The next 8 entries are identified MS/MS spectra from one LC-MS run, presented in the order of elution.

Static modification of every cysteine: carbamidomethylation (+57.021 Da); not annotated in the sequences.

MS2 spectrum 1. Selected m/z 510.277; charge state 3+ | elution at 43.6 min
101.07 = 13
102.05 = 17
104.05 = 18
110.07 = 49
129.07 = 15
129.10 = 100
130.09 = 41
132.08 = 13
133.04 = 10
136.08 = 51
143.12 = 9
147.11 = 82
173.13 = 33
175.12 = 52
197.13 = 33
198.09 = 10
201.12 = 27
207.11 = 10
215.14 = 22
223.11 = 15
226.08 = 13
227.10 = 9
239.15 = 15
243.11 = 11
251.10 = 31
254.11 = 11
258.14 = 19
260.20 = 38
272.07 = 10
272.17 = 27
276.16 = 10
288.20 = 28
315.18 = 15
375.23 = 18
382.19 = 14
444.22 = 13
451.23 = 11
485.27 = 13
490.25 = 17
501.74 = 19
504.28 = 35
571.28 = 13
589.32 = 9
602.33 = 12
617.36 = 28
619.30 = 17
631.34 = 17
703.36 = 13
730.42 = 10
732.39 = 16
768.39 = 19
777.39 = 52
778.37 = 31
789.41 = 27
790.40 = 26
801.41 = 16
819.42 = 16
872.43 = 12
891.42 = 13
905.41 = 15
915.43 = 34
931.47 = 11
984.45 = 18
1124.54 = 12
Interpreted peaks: y1 147.11 | y2 260.20 | y5 631.34 | y6 768.39 | y7 931.47 | b2 258.14 | b5 485.27 | b10^2 571.28 | y1-H2O 129.10 | y1-NH3 130.09 | b10-NH3 1124.54 | p-H2O^3 504.28 | E immonium 102.05 | H immonium 110.07 | Y immonium 136.08
Rank 1: KEGGILYHENQIK
Assignment confidence: 0.99
Other contenders: none
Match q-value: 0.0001

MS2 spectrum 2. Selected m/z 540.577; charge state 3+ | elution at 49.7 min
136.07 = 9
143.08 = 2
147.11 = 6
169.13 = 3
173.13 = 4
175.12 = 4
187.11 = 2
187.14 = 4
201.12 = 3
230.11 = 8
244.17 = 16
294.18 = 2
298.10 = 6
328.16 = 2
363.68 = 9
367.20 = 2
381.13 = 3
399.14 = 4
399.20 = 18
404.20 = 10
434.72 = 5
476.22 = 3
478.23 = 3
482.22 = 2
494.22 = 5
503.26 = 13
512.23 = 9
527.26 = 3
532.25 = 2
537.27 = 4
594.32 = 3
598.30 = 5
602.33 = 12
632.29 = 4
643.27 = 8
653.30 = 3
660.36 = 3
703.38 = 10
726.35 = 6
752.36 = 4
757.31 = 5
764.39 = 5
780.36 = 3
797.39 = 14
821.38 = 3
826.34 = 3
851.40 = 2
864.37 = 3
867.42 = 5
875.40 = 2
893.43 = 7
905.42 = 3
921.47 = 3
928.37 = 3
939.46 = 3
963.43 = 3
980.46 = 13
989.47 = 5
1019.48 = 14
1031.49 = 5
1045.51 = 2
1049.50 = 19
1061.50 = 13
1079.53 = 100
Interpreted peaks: y1 147.11 | y2 244.17 | y3 404.20 | y4 503.26 | y5 602.33 | y6 703.38 | b2 298.10 | b3 399.14 | b4 512.23 | b5 643.27 | b6 757.31 | y11-NH3^2 653.30 | b3-H2O 381.13 | b4-H2O 494.22
Rank 1: CHTIMNCTVVCPK
Assignment confidence: 0.99
Other contenders: none
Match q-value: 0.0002

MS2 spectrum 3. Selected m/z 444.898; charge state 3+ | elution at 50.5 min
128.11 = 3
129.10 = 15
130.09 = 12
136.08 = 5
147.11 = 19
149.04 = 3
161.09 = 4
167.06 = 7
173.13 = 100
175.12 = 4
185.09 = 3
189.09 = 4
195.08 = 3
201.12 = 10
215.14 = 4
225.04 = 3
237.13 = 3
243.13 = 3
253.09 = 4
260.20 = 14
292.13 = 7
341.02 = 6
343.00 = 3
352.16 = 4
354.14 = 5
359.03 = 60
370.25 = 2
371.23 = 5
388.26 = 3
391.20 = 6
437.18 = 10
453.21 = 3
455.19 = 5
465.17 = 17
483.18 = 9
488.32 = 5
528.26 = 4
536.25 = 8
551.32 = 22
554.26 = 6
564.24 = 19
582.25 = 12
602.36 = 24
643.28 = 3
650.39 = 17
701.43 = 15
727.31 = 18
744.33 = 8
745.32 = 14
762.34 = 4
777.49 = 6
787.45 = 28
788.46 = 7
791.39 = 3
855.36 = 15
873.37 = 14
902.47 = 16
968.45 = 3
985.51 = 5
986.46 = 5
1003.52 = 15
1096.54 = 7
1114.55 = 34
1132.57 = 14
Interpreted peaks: y1 147.11 | y2 260.20 | y3 388.26 | y4 551.32 | y5 650.39 | y6 787.45 | y7 902.47 | y8 1003.52 | y9 1132.57 | b2 201.12 | y1-H2O 129.10 | y1-NH3 130.09 | y3-H2O 370.25 | y3-NH3 371.23 | y8-H2O 985.51 | y9-H2O 1114.55 | a2 173.13 | LE-CO internal 215.14 | HV internal 237.13 | LE internal 243.13 | DH internal 253.09 | YQ internal 292.13 | DHV internal 352.16 | TDH internal 354.14 | VYQ internal 391.20 | TDHV internal 453.21 | ETDH internal 483.18 | HVYQ internal 528.26 | Y immonium 136.08
Rank 1: SLETDHVYQIK
Assignment confidence: 0.99
Other contenders: none
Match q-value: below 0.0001
Another precursor seems to contribute: TSVNVTLR (2+, m/z 445.26): y1 175.12 | b2 189.09 | y4 488.32 | y5 602.36 | y6 701.43 | y7 788.46

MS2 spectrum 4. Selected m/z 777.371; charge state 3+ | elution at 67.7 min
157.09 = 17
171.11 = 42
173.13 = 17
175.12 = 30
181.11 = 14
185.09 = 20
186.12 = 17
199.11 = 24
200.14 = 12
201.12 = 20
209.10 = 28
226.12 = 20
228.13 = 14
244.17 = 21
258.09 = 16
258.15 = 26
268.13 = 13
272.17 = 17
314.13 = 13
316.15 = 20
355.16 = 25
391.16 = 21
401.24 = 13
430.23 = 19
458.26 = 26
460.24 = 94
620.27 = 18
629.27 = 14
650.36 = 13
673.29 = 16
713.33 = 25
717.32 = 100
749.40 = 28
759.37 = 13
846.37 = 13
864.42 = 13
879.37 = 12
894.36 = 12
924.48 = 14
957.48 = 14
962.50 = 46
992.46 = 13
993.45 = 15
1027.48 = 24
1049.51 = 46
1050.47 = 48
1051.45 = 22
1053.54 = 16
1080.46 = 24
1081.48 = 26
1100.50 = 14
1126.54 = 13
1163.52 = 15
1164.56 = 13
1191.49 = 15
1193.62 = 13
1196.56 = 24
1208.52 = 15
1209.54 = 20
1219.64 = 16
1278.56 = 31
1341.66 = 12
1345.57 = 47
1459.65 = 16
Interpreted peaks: y4 460.24 | y5 620.27 | y6 717.32 | y7 846.37 | y9 1080.46 | y10 1208.52 | y11 1345.57 | y11^2 673.29 | b2 199.11 | y10-NH3 1191.49 | b3-H2O 268.13 | b4-H2O 355.16 | a2 171.11 | a3 258.15 | PSE internal 314.13
Rank 1: TPSSESGLLIHQSFEPCPSEK
Assignment confidence: 0.90
Other contenders: none
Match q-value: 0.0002

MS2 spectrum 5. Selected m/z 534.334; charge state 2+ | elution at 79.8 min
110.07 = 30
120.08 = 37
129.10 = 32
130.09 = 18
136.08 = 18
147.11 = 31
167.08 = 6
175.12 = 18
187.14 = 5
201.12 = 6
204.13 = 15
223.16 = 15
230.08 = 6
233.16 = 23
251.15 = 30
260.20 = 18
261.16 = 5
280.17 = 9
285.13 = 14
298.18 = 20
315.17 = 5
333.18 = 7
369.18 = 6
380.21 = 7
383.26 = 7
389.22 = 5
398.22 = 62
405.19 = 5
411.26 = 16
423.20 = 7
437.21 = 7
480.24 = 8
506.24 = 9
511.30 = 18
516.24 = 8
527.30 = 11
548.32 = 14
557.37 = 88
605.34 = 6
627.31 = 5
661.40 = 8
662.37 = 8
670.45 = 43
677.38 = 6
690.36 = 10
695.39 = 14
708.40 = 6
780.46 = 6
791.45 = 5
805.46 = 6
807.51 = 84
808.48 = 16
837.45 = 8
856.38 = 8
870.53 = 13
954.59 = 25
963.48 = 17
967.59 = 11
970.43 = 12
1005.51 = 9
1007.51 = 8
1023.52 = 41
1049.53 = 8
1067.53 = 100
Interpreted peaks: y1 147.11 | y2 260.20 | y5 557.37 | y6 670.45 | y7 807.51 | b2 261.16 | b3 398.22 | b4 511.30 | b6 695.39 | y1-H2O 129.10 | y1-NH3 130.09 | b3-H2O 380.21 | b6-H2O 677.38 | a2 233.16 | SI internal 201.12 | HL-CO internal 223.16 | HL internal 251.15 | LPS-H2O internal 280.17 | FH internal 285.13 | LPS internal 298.18 | LPSI internal 411.26 | H immonium 110.07 | F immonium 120.08
Rank 1: IFHLPSIIK
Assignment confidence: 0.99
Other contenders: none
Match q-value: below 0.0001

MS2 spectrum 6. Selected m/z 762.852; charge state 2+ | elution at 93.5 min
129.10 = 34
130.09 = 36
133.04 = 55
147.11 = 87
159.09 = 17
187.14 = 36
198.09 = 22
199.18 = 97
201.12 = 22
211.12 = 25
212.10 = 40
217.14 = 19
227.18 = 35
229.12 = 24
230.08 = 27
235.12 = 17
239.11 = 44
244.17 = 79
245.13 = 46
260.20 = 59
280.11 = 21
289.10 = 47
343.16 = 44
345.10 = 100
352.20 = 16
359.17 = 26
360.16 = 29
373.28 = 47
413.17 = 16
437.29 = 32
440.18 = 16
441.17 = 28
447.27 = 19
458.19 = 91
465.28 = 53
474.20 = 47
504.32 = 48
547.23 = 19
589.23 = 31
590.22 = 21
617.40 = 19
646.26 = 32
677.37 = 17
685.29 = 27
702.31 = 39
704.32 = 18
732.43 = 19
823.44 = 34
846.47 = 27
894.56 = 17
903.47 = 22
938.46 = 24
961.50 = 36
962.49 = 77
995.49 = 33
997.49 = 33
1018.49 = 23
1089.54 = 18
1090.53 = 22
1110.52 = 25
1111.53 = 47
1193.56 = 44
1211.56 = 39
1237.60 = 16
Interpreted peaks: y1 147.11 | y2 244.17 | y7 903.47 | y9 1089.54 | b3 289.10 | y1-H2O 129.10 | y1-NH3 130.09 | C(cam) immonium 133.04 | W immonium 159.09
Rank 1: AGCFADWCLSLPK
Assignment confidence: 0.90
Other contenders: none
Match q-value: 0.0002

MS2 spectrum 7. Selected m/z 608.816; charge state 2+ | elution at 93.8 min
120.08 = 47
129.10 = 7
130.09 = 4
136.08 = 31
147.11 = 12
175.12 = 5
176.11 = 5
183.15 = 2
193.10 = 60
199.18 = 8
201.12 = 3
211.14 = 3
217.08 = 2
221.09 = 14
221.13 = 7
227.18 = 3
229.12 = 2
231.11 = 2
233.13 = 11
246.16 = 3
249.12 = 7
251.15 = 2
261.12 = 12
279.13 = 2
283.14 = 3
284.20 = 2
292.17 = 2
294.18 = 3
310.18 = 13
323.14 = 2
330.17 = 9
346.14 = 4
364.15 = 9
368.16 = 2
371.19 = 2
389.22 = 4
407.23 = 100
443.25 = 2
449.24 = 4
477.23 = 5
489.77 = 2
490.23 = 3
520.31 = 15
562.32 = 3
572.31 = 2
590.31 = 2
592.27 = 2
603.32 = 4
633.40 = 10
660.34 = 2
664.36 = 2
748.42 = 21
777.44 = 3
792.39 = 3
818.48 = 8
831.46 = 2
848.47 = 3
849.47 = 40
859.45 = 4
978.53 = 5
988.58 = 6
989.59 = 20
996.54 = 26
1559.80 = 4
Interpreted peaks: y1 147.11 | y2 310.18 | y3 407.23 | y4 520.31 | y5 633.40 | y6 748.42 | y7 849.47 | y8 996.54 | b2 221.09 | b3 368.16 | y1-H2O 129.10 | y1-NH3 130.09 | y2-H2O 292.17 | y3-H2O 389.22 | y7-H2O 831.46 | y8-H2O 978.53 | y8-H2O^2 489.77 | b7-H2O 792.39 | a2 193.10 | LP-CO internal 183.15 | LL-CO internal 199.18 | DL-CO internal 201.12 | LP internal 211.14 | TD internal 217.08 | FT-CO internal 221.13 | LL internal 227.18 | DL internal 229.12 | FT-H2O internal 231.11 | PY-CO internal 233.13 | FT internal 249.12 | PY internal 261.12 | TDL internal 330.17 | FTD-H2O internal 346.14 | FTD internal 364.15 | TDLL internal 443.25 | FTDL internal 477.23 | F immonium 120.08 | Y immonium 136.08
Rank 1: GYFTDLLPYK
Assignment confidence: 0.98
Other contenders: none
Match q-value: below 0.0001

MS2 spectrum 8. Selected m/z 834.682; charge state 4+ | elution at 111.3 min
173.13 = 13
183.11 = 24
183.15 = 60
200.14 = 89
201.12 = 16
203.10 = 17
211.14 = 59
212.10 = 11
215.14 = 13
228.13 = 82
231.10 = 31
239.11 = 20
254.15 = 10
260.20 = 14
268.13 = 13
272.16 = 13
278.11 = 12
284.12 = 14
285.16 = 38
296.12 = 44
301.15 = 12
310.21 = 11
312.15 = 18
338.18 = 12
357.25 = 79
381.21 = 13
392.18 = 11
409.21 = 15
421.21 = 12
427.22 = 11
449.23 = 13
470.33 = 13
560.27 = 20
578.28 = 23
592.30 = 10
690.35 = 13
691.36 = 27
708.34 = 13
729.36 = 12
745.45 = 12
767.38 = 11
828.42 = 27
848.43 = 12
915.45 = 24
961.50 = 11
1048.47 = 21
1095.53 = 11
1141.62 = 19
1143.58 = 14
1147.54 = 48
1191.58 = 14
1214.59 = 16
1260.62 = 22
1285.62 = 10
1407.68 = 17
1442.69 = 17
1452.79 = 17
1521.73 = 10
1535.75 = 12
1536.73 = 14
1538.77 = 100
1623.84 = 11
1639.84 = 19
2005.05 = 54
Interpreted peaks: y4 449.23 | y5 578.28 | y6 691.36 | y7 828.42 | y8 915.45 | y10 1143.58 | y11 1214.59 | y12 1285.62 | y15 1538.77 | y16 1639.84 | b4 427.22 | y5-H2O 560.27 | y15-NH3 1521.73 | b3-H2O 296.12 | b4-H2O 409.21 | GVA internal 228.13 | PGV internal 254.15 | PLV internal 310.21 | VHT internal 338.18 | LYD internal 392.18
Rank 1: ESPLVTELSLYDIVHTPGVAADLSHIETNSK
Assignment confidence: 0.90
Other contenders: none
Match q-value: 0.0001

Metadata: Sample details: organism: Cuerna striata; material: spermatostyles (pooled from several males); extract: SDS-PAGE gel slice, in-gel tryptic digest; fraction: gel slice 2. The enzyme used for digestion was trypsin. Acquired on Orbitrap Fusion Lumos.